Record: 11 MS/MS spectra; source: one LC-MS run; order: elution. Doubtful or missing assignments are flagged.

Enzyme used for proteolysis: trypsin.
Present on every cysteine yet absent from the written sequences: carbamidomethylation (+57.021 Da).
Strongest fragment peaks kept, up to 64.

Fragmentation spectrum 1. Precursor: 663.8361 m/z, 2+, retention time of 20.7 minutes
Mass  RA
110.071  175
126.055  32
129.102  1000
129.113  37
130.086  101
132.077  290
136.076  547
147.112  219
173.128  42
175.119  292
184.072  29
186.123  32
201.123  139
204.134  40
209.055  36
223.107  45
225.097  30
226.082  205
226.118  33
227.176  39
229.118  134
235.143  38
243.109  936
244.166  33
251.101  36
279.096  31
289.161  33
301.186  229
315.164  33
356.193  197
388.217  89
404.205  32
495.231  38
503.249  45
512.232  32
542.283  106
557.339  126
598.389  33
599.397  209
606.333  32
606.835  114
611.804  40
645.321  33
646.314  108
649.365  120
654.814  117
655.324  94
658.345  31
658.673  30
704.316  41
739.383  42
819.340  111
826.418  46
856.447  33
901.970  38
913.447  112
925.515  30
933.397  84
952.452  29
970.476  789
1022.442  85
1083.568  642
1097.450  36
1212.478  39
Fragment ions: 243.109 [b2] | 970.476 [y9] | 1083.568 [y10] | 136.076 [imm Y] | 175.119 [y1] | 226.082 [b2-NH3] | 356.193 [b3] | 654.814 [prec-NH3^2+] | 913.447 [y8] | 542.283 [y10^2+] | 826.418 [y7] | 739.383 [y6] | 129.113 [imm R] | 225.097 [b2-H2O]
Top hit: NQIGSSAMAYKR selected as M+1
P(correct): 99%

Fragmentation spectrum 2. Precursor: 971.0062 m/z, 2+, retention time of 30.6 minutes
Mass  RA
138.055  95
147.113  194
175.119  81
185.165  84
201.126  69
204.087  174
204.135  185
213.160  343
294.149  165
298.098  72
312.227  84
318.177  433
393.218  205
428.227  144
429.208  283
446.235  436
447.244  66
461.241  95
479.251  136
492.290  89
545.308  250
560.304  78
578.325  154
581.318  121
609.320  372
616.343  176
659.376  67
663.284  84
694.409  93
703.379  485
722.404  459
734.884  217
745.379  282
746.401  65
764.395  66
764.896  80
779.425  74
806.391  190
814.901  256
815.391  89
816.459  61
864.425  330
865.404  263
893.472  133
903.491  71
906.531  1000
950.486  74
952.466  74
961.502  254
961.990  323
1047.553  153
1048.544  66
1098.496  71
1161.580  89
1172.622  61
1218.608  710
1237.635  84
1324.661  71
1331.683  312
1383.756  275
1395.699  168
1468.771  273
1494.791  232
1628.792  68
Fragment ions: 1218.608 [y13] | 703.379 [y7] | 722.404 [b6] | 446.235 [y4] | 318.177 [y3] | 609.320 [b5] | 213.160 [b2] | 864.425 [y17^2+] | 961.990 [prec-NH3^2+] | 1331.683 [y14] | 429.208 [y4-NH3] | 1468.771 [y15] | 814.901 [y16^2+] | 961.502 [prec-H2O^2+] | 545.308 [y5] | 1494.791 [b15] | 734.884 [y15^2+] | 147.113 [y1] | 806.391 [y16-NH3^2+] | 204.135 [y2] | 616.343 [y6] | 1395.699 [b14] | 1047.553 [y11] | 428.227 [y4-H2O] | 893.472 [b8] | 694.409 [a6] | 1161.580 [y12] | 312.227 [b3] | 185.165 [a2] | 1237.635 [b12] | 779.425 [b7] | 950.486 [b9] | 298.098 [int CH] | 903.491 [y9] | 1324.661 [b13] | 201.126 [int SI] | 1628.792 [y16] | 816.459 [y8]
Top hit: VIVCHLGNGSSISAVQNGK selected as M+1
P(correct): 99%

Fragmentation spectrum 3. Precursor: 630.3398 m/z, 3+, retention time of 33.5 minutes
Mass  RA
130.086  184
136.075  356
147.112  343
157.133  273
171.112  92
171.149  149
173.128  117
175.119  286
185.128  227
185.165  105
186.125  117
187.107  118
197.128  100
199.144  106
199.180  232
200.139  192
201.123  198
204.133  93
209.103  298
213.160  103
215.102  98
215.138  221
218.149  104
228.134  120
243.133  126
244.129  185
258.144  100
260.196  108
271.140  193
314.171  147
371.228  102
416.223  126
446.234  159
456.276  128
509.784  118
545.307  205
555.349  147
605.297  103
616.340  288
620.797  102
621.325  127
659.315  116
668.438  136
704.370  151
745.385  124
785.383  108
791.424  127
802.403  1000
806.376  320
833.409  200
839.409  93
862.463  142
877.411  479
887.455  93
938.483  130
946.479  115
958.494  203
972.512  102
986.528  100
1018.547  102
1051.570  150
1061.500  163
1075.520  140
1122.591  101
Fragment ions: 802.403 [y8] | 147.112 [y1] | 616.340 [y6] | 545.307 [y5] | 958.494 [y10] | 201.123 [y2-NH3] | 200.139 [y2-H2O] | 130.086 [y1-NH3] | 446.234 [y4] | 555.349 [b5] | 668.438 [b6] | 456.276 [b4] | 745.385 [y7] | 187.107 [a2] | 785.383 [y8-NH3] | 218.149 [y2] | 986.528 [b9] | 215.102 [b2]
Top hit: VDKIVINM(ox)GVGEAVNNAK selected as M+2
P(correct): 99%

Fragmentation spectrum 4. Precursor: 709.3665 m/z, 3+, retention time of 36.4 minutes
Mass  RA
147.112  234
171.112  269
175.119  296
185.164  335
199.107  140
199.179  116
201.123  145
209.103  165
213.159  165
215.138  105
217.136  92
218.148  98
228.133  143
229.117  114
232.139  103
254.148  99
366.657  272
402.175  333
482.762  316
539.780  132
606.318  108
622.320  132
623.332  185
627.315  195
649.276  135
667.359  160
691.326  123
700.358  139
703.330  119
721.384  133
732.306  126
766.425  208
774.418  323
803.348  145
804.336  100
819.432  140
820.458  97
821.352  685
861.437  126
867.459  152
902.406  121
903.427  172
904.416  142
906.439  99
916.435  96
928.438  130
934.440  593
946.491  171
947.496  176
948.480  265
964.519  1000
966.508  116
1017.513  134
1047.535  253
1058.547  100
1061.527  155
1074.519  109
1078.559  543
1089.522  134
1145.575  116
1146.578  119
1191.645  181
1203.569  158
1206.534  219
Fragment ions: 964.519 [y8] | 821.352 [b7] | 934.440 [b8] | 1078.559 [y9] | 402.175 [b7-H2O^2+] | 482.762 [y8^2+] | 175.119 [y1] | 366.657 [b6-H2O^2+] | 171.112 [int PT-CO] | 1047.535 [b9] | 766.425 [y6] | 1191.645 [y10] | 947.496 [y8-NH3] | 903.427 [b16-NH3^2+] | 209.103 [b2] | 667.359 [y5] | 1061.527 [y9-NH3] | 867.459 [y7] | 201.123 [int TV] | 803.348 [b7-H2O] | 228.133 [int IN] | 199.107 [int PT] | 649.276 [b5] | 539.780 [y9^2+] | 732.306 [b6-H2O] | 804.336 [b7-NH3] | 906.439 [a8] | 820.458 [y14^2+] | 916.435 [b8-H2O]
Top hit: HAYNYTAIINPTVNSYKR selected as M+1
P(correct): 99%

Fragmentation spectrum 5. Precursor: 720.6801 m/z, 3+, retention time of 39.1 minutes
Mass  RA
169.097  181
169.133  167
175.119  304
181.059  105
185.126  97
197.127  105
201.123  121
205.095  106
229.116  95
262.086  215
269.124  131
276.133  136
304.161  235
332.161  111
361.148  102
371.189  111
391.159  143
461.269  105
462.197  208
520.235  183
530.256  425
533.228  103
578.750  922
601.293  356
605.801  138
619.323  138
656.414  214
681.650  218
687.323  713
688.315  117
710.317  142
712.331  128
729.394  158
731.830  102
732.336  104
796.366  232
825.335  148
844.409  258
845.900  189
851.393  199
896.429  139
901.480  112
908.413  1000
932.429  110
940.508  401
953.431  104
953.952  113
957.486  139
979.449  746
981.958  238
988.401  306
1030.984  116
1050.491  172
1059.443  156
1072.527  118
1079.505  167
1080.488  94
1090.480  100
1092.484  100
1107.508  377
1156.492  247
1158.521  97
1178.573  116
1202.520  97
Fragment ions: 687.323 [y18^3+] | 530.256 [y4] | 601.293 [y5] | 175.119 [y1] | 844.409 [y7] | 981.958 [y17^2+] | 304.161 [y2] | 796.366 [y13^2+] | 845.900 [y14^2+] | 169.133 [a2] | 729.394 [y6] | 391.159 [int ENF] | 896.429 [y15^2+] | 957.486 [y8] | 269.124 [int PGN] | 1072.527 [y9] | 197.127 [b2] | 953.431 [y16^2+] | 732.336 [y12^2+ M+1] | 731.830 [y12^2+] | 1202.520 [b11]
Top hit: VPGNTVENFEDIDKAPEER selected as M+1
P(correct): 99%

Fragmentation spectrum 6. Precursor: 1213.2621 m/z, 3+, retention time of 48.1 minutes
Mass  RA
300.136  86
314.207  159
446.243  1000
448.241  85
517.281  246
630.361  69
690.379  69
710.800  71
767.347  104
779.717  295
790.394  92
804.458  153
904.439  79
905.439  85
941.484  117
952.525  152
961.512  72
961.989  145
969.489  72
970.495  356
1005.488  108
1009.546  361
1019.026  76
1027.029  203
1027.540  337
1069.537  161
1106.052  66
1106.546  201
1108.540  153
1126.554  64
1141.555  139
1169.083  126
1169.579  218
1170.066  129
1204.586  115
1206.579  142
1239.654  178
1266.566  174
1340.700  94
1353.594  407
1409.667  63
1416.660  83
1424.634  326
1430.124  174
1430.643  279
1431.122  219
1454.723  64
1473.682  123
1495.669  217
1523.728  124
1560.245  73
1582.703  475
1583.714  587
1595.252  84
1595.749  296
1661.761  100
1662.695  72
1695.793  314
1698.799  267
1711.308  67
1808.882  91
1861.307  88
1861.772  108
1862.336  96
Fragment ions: 446.243 [y4] | 1583.714 [y15 M+1] | 1582.703 [y15] | 1353.594 [y12] | 1027.540 [b18^2+] | 1424.634 [y13] | 1695.793 [y16] | 1595.749 [b29^2+] | 517.281 [y5] | 1495.669 [y14] | 1106.546 [y10] | 1266.566 [y11] | 314.207 [b3] | 961.989 [b17-H2O^2+] | 1206.579 [prec-H2O^3+] | 1473.682 [y27^2+] | 941.484 [b8] | 1005.488 [y9] | 1661.761 [y30^2+] | 790.394 [y7] | 1808.882 [y17] | 300.136 [int APM] | 905.439 [b16-H2O^2+] | 1416.660 [y26^2+] | 904.439 [y8] | 1019.026 [b18-NH3^2+] | 1560.245 [b28^2+] | 630.361 [y6] | 690.379 [b6] | 1711.308 [y31^2+]
Top hit: TIVYNVNHEGLTNEDKIISAASCTTNCLAPMAK selected as M+2
P(correct): 99%

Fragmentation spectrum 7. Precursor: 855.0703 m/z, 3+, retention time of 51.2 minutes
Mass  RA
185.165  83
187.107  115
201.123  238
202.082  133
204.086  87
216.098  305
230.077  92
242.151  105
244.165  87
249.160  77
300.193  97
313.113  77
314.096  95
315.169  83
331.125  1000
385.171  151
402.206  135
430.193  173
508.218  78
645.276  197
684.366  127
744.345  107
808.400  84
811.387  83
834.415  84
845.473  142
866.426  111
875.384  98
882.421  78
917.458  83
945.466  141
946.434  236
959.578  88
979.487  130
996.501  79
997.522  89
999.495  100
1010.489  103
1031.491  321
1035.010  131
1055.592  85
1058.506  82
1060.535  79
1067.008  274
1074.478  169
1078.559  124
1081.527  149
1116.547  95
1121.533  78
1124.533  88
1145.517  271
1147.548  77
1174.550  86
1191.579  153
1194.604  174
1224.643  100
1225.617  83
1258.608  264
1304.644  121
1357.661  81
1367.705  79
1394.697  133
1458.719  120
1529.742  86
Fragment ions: 331.125 [b3] | 1031.491 [y20^2+] | 216.098 [b2] | 1067.008 [y21^2+] | 1145.517 [y10] | 1258.608 [y11] | 201.123 [int TV] | 946.434 [y8] | 645.276 [y5] | 1194.604 [y11-CH4SO] | 430.193 [b4] | 1074.478 [y9] | 1081.527 [y10-CH4SO] | 945.466 [y18^2+] | 202.082 [int ND-CO] | 1035.010 [y21-CH4SO^2+] | 1458.719 [y13] | 866.426 [y16^2+] | 744.345 [y6] | 1010.489 [y9-CH4SO] | 875.384 [y7] | 1116.547 [y22^2+] | 314.096 [b3-NH3] | 230.077 [int ND] | 1529.742 [y14] | 811.387 [y7-CH4SO] | 1058.506 [y21-NH3^2+] | 1357.661 [y12] | 508.218 [y4] | 882.421 [y8-CH4SO] | 313.113 [b3-H2O]
Top hit: TNDVAGDGTTTATVLAQAMVHEGM(ox)R selected as M+1
P(correct): 99%

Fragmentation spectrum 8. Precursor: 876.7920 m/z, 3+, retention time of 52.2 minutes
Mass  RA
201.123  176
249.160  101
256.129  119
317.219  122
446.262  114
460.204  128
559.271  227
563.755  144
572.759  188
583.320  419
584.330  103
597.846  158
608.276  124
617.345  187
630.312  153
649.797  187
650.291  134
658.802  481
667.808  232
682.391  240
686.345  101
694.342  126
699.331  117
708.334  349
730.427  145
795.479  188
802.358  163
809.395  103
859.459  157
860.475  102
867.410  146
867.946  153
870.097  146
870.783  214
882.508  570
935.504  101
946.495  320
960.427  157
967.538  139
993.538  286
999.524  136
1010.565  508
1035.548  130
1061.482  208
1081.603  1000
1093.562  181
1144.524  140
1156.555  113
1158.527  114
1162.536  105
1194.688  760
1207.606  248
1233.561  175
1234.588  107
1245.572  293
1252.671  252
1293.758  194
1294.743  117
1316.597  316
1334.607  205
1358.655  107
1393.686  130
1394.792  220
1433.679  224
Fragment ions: 1081.603 [y10] | 1194.688 [y11] | 882.508 [y8] | 1010.565 [y9] | 658.802 [b14-H2O^2+] | 583.320 [y5] | 708.334 [b15-H2O^2+] | 1316.597 [b14-H2O] | 993.538 [y9-NH3] | 682.391 [y6] | 667.808 [b14^2+] | 559.271 [b5] | 1433.679 [b15] | 1394.792 [y13] | 870.783 [prec-NH3^3+] | 1061.482 [b11] | 1334.607 [b14] | 1293.758 [y12] | 795.479 [y7] | 572.759 [b12-H2O^2+] | 201.123 [int TV] | 1233.561 [b13] | 802.358 [b8] | 597.846 [y11^2+] | 960.427 [b10] | 630.312 [b6] | 1144.524 [b12-H2O] | 999.524 [y20^2+] | 460.204 [b4] | 608.276 [b13-H2O^2+] | 317.219 [y3] | 446.262 [y4] | 1162.536 [b12] | 809.395 [b17^2+]
Top hit: KTDDVAGDGTTTATVLAQSLVHEGLK selected as M+1
P(correct): 99%

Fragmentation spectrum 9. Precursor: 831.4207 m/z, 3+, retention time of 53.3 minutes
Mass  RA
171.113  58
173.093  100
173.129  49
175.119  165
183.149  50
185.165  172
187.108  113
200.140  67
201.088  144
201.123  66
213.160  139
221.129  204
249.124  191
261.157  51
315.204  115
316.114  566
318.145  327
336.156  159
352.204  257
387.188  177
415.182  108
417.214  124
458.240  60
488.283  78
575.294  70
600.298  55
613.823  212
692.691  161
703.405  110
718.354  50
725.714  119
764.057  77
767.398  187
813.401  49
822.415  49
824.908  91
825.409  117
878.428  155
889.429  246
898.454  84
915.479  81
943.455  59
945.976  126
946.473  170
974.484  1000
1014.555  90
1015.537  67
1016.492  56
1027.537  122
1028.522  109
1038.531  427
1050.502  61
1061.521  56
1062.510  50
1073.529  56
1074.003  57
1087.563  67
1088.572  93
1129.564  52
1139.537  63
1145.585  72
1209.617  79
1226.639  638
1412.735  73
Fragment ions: 974.484 [y17^2+] | 316.114 [b3] | 1038.531 [y18^2+] | 352.204 [y5^2+] | 889.429 [y15^2+] | 767.398 [y13^2+] | 387.188 [a4] | 946.473 [y16^2+ M+1] | 175.119 [y1] | 201.088 [b2] | 945.976 [y16^2+] | 725.714 [y19^3+] | 825.409 [b8-NH3] | 187.108 [int SV] | 703.405 [y5] | 415.182 [b4] | 173.093 [a2] | 824.908 [y14^2+] | 898.454 [y7-NH3] | 915.479 [y7] | 764.057 [y20^3+] | 1145.585 [y20^2+] | 575.294 [y9^2+] | 458.240 [y7^2+] | 171.113 [int GI] | 1061.521 [y8-NH3] | 600.298 [b6]
Top hit: AEDVKGIEDALAEAYPDWSVRR selected as M+2
P(correct): 99%

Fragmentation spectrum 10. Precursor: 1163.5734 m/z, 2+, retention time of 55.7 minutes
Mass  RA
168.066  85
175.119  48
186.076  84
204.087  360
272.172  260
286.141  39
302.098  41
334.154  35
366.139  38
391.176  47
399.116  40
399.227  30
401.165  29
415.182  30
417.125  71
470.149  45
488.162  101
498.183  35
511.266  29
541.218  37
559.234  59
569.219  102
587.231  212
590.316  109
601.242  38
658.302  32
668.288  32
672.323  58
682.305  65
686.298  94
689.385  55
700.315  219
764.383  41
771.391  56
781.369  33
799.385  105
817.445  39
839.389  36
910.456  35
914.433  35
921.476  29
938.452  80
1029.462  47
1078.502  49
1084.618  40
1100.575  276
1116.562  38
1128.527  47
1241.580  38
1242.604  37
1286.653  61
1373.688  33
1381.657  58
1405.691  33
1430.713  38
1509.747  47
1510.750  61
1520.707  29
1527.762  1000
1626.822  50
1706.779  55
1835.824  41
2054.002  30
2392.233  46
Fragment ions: 1527.762 [y13] | 1100.575 [y9] | 700.315 [b7] | 590.316 [y5] | 799.385 [b8] | 417.125 [int N(deam)GED] | 682.305 [b7-H2O] | 1510.750 [y13-NH3] | 1286.653 [y10] | 672.323 [a7] | 771.391 [a8] | 689.385 [y6] | 1626.822 [y14] | 1509.747 [y13-H2O] | 764.383 [y13^2+] | 302.098 [int N(deam)GE] | 286.141 [int DAV] | 817.445 [y7] | 1430.713 [y12] | 1373.688 [y11] | 781.369 [b8-H2O] | 415.182 [int EDAV] | 401.165 [int VN(deam)GE] | 511.266 [int PWQV]
Top hit: IVN(deam)GEDAVPGSWPWQVSLQDK
P(correct): 80%

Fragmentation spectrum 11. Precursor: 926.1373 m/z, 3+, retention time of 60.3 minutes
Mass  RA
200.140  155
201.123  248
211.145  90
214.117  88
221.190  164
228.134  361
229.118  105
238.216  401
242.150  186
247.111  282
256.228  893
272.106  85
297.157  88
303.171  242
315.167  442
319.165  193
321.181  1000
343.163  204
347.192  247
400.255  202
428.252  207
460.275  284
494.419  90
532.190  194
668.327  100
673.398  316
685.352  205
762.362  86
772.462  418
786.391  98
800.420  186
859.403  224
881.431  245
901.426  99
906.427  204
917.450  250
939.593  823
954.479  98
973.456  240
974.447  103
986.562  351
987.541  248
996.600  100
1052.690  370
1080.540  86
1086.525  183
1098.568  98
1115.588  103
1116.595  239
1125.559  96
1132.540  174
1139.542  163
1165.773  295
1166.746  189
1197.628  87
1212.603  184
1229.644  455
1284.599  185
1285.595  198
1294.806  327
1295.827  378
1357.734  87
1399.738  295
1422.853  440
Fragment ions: 1229.644 [y11] | 772.462 [y7] | 986.562 [y9] | 673.398 [y6] | 1399.738 [y13] | 460.275 [y4] | 347.192 [y3] | 1116.595 [y10 M+1] | 1212.603 [y11-NH3] | 1115.588 [y10] | 1098.568 [y10-NH3] | 272.106 [b3-H2O]
Top hit: ASMPGMMDTILNLGLNEDVVNVLAEK selected as M+2
P(correct): 85%